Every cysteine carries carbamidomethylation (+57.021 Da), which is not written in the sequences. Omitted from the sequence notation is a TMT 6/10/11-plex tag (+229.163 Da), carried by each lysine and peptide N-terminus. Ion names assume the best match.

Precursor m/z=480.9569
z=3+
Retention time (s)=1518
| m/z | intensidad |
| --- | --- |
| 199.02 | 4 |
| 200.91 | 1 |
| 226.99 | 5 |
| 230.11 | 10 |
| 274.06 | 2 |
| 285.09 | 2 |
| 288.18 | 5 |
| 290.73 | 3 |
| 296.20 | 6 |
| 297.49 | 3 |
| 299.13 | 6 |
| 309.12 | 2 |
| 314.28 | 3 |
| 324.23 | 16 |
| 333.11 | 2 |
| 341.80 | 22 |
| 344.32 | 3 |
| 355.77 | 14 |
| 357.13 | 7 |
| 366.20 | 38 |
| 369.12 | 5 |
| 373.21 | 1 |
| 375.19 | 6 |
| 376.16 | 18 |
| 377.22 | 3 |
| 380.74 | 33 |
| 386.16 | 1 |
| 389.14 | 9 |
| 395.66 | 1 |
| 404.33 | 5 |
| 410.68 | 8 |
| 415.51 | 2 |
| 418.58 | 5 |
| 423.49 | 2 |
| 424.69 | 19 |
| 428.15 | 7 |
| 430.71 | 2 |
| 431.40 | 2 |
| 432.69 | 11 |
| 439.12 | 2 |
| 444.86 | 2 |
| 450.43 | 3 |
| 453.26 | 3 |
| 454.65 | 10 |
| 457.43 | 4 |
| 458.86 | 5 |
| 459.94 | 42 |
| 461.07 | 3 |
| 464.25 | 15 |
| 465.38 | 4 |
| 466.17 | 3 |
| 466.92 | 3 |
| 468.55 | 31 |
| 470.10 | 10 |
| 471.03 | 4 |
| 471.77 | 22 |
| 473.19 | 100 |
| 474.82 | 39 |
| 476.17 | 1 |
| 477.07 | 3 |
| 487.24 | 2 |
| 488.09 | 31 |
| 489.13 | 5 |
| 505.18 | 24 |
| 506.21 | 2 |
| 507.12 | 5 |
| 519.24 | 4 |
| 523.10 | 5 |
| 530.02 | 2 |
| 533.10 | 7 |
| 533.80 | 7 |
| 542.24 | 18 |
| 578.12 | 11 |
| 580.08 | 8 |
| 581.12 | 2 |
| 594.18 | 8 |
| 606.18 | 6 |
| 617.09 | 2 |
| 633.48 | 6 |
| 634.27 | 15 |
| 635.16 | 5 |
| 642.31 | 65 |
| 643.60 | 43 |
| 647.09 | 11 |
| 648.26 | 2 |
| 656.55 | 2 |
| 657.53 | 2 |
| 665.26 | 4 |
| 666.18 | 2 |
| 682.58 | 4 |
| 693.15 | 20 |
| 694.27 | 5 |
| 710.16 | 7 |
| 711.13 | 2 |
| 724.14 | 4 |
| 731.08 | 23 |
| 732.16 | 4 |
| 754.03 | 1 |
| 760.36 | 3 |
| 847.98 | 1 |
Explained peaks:
ion	m/z
y1	376.16
y2	505.18
y3	634.27
y4 2+	366.20
b5 2+	355.77
b7 2+	468.55
b7-H2O 2+	459.94
precursor-H2O 3+	474.82
y1 M+1	377.22
y2 M+1	506.21
y3 M+1	635.16
Peptide matches:
#1 RPGGLPEEK (95%)
Modified residues: only the fixed ones
Theoretical neutral mass: 1439.8502 Da
Mass error: -0.9 ppm
Matched intensity: 23%
Bond coverage: 4 of 8
Source protein: Cyclin-dependent kinase 5 activator 2 (Cdk5r2, O35926)
Location: 17-25
Stretches of unproven order: R1-L5

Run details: Origin (species): Mus musculus. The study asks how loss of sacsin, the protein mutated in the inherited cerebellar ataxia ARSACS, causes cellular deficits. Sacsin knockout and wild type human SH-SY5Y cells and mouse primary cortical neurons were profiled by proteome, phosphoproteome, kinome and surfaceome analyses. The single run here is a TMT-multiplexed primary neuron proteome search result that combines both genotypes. Cleaved with trypsin. Fragmentation technique: CID. Fragment masses are of low resolution, good to about 0.5 m/z.